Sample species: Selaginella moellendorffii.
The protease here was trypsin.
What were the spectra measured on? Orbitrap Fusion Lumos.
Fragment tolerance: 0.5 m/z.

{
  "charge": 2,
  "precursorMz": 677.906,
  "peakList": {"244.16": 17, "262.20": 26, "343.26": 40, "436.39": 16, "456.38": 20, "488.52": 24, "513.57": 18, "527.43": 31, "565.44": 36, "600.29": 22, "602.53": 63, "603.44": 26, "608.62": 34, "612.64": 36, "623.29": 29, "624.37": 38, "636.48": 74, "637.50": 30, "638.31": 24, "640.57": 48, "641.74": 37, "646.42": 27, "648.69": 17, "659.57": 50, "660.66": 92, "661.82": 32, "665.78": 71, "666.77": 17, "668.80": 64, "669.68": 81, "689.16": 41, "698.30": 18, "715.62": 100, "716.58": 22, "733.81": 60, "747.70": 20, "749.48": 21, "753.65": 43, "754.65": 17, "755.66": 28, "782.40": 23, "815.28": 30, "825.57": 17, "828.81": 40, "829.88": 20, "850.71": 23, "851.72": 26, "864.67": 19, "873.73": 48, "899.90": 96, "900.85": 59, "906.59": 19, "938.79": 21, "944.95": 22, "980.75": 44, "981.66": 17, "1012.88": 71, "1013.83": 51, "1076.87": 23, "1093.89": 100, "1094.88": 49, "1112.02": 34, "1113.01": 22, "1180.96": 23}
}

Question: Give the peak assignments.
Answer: 244.16 b2, 262.20 y2, 343.26 b3, 456.38 b4, 488.52 y4, 527.43 b5, 602.53 y5, 603.44 y5 iso1, 640.57 b6, 668.80 precursor-H2O^2+, 715.62 y6, 716.58 y6 iso1, 753.65 b7, 754.65 b7 iso1, 828.81 y7, 829.88 y7 iso1, 850.71 b8-NH3, 899.90 y8, 900.85 y8 iso1, 980.75 b9, 981.66 b9 iso1, 1012.88 y9, 1013.83 y9 iso1, 1076.87 b10-NH3, 1093.89 b10, 1094.88 b10 iso1, 1112.02 y10, 1113.01 y10 iso1, 1180.96 b11

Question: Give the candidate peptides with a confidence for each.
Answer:
1. NEVIALINLLSR | confident, 99%

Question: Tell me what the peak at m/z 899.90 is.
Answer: At m/z 899.90 the ion is y8, which denotes the last 8 residues (ALINLLSR), charge 1+.